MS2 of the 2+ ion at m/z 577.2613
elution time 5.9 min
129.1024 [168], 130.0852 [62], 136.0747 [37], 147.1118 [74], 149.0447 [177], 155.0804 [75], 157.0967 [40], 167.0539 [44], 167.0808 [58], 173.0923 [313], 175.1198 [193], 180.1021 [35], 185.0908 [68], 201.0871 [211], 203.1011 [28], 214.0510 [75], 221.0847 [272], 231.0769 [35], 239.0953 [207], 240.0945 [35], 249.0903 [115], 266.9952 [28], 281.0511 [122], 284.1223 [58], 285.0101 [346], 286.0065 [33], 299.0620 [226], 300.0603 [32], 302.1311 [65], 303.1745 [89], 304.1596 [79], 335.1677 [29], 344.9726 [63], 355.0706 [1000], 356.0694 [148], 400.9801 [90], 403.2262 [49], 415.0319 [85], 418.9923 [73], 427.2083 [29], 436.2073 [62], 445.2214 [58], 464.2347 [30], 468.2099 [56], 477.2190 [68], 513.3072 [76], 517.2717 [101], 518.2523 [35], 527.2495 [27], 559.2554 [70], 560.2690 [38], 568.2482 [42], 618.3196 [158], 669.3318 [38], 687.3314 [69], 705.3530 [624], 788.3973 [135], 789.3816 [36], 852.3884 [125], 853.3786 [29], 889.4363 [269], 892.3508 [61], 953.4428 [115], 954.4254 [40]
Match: AETM(+15.99)STNVER
Confidence: 99%
Modified residues: oxidation on M4 | Chemical formula: C44H76N14O20S | Mass error: -0.0 ppm | Share of listed intensity explained: 36% | Stretches of unproven order: A1-E2
Marked peaks: y6 705.3530, a2 173.0923, y8-CH4SO 889.4363, b2 201.0871, y1 175.1198, y5 618.3196, y7 852.3884, y8 953.4428, y4 517.2717, y2 304.1596, y6-H2O 687.3314, y8^2 477.2190, b3 302.1311, y8-CH4SO^2 445.2214, b3-H2O 284.1223, y8-H2O^2 468.2099, y3 403.2262, prec-H2O^2 568.2482

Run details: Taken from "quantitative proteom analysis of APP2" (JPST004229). Origin (species): Arabidopsis thaliana. The study examines how Rubisco large subunit (RbcL) in Arabidopsis is processed at its N-terminus by chloroplast aminopeptidases (MetAP1C, AMPP2) and the acetyltransferase GNAT7. It asks how disrupting this pathway affects Rubisco assembly, stimulation and stability. This dataset is a quantitative proteome analysis related to AMPP2. Proteins were proteolysed with trypsin. Fragment spectra were generated by HCD and measured on Orbitrap Exploris 480.